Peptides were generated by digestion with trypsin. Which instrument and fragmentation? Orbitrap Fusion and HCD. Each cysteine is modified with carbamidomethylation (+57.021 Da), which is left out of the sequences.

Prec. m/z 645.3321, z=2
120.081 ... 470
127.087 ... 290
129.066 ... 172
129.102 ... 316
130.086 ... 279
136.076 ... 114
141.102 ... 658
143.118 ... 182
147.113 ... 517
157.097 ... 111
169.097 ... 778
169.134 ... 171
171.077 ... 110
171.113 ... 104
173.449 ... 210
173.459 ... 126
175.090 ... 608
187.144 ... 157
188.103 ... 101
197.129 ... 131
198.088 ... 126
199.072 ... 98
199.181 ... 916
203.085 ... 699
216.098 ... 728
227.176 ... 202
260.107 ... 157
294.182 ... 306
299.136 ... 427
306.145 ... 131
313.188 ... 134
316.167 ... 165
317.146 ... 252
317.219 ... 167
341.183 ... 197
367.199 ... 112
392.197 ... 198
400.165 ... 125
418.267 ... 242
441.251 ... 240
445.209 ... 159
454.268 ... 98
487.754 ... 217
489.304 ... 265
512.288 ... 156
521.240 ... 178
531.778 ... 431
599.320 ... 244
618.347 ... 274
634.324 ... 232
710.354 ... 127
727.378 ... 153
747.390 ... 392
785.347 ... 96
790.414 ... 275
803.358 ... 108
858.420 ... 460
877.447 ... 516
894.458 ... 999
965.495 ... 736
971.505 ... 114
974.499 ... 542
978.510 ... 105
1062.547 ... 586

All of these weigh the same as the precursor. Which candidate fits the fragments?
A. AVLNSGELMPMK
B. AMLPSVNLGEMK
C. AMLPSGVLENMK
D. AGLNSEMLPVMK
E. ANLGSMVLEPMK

C = AMLPSGVLENMK. The matched b and y ions number 2 for A, 8 for B, 11 for C, 2 for D and 1 for E.

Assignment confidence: 0.99
What each peak is: 147.113 is y1 +K, 392.197 is y3 +NM, 521.240 is y4 +E, 634.324 is y5 +L, 367.199 is y6²⁺ +V, 790.414 is y7 +G, 877.447 is y8 +S, 974.499 is y9 +P, 487.754 is y9²⁺, 203.085 is b2 +AM, 316.167 is b3 +L, 129.102 is y1-H2O, 130.086 is y1-NH3, 175.090 is a2, 341.183 is int PSGV, 454.268 is int PSGVL
Further peaks fit a co-eluting peptide: TNTIMQSAFFK [z=2] - 216.098 is b2, 294.182 is y2, 317.146 is b3, 441.251 is y3, 512.288 is y4, 599.320 is y5, 727.378 is y6, 858.420 is y7, 971.505 is y8